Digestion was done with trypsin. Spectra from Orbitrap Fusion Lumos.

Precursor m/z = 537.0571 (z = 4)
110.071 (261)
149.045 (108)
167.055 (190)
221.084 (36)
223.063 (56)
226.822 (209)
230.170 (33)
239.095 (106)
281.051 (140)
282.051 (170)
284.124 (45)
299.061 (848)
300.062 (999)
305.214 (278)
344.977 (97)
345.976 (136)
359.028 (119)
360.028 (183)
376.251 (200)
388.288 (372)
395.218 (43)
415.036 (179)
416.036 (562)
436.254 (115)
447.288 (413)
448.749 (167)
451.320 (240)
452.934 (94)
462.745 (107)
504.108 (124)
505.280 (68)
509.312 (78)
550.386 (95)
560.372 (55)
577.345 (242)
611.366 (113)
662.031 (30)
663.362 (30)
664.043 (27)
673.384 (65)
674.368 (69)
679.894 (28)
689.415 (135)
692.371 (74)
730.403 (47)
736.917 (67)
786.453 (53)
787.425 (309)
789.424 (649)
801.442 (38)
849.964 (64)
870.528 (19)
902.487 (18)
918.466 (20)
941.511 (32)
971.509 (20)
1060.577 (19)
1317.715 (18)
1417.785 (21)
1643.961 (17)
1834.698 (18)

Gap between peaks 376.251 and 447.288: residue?
They sit 71.037 apart, and that matches alanine (A) (residue mass 71.037).

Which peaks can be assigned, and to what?
immonium H at 110.071, internal PEG at 284.124, intact tag at 305.214, b1 at 376.251, y7^2 at 395.218, b2 at 447.288, b8^3 at 452.934, b7^2 at 462.745, y5 at 577.345, y8^2 at 611.366, b4 at 673.384, y9^2 at 679.894, y6 at 692.371, b5 at 730.403, y11^2 at 736.917, b6 at 787.425, y7 at 789.424, y12^2 at 801.442, y13^2 at 849.964

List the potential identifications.
(tmtpro)-AAPEGGHK(tmtpro)PN(deam)ALFAR
How sure: 0.99
Could also be: none close

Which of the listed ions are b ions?
b1, b2, b4, b5, b6, b7 and b8.

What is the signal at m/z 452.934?
It is b8^3 at m/z 452.934: the first 8 residues (AAPEGGHK), charge 3+.

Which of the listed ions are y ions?
y5, y6, y7, y8, y9, y11, y12 and y13.

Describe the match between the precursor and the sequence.
The calculated m/z comes out at 537.0570, for an error of +0.2 ppm.